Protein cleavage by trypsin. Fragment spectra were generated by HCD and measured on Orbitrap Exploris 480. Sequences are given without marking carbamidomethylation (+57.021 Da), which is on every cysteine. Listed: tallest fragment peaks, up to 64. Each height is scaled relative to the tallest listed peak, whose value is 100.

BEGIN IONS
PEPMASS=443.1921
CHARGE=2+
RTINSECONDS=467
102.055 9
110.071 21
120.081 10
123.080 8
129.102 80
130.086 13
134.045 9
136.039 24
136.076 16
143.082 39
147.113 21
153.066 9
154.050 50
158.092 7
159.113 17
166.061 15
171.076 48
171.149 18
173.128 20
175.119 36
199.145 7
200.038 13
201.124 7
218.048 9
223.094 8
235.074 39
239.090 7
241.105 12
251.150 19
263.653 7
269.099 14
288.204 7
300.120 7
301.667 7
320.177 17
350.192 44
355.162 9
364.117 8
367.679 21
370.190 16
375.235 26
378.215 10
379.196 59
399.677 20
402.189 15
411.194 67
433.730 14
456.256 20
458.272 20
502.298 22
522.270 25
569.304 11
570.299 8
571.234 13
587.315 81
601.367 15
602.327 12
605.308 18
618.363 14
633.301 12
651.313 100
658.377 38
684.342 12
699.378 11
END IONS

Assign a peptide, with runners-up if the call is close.
1. SM(ox)EM(ox)SLR (confidence 99%)

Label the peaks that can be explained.
102.055 → imm(E)
158.092 → y1-NH3
171.076 → b2-CH4SO
175.119 → y1
235.074 → b2
288.204 → y2
300.120 → b3-CH4SO
364.117 → b3
367.679 → y6-CH4SO^2
375.235 → y3
399.677 → y6^2
411.194 → precursor-CH4SO^2
458.272 → y4-CH4SO
522.270 → y4
587.315 → y5-CH4SO
633.301 → y5-H2O
651.313 → y5

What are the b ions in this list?
b2 and b3.

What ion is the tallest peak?
The signal at m/z 651.313 is annotated y5: the last 5 residues (EMSLR), charge 1+.

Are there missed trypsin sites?
No.

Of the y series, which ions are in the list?
y1, y2, y3, y4, y5 and y6.